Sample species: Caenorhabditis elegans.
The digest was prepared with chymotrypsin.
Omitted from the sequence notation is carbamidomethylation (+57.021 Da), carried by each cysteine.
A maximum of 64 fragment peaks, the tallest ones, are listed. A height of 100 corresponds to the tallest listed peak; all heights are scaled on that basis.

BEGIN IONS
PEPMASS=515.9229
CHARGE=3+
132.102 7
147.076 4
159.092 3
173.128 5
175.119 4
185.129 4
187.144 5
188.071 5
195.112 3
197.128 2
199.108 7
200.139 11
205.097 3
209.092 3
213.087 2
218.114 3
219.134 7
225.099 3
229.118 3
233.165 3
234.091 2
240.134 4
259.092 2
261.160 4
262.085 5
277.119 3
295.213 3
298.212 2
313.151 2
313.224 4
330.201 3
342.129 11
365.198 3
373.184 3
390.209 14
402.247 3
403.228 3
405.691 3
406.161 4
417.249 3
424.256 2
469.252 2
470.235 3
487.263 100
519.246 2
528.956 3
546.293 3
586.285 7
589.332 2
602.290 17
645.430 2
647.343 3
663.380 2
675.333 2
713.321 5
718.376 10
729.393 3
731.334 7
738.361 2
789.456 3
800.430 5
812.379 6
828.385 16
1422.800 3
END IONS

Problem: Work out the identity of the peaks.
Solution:
175.119  y1
390.209  y3
487.263  y4
602.290  y5
731.334  y6
828.385  y7
200.139  b2
313.224  b3
589.332  b5
718.376  b6
373.184  y3-NH3
469.252  y4-H2O
470.235  y4-NH3
713.321  y6-H2O
405.691  y7-H2O++
295.213  b3-H2O
213.087  internal DP
233.165  internal IF-CO
259.092  internal EE
261.160  internal IF
277.119  internal FE
313.151  internal PQS
342.129  internal PED
406.161  internal FEE
519.246  internal IFEE

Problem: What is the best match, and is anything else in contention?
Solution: AKIFEEPEDPQSR
Est. probability: 99%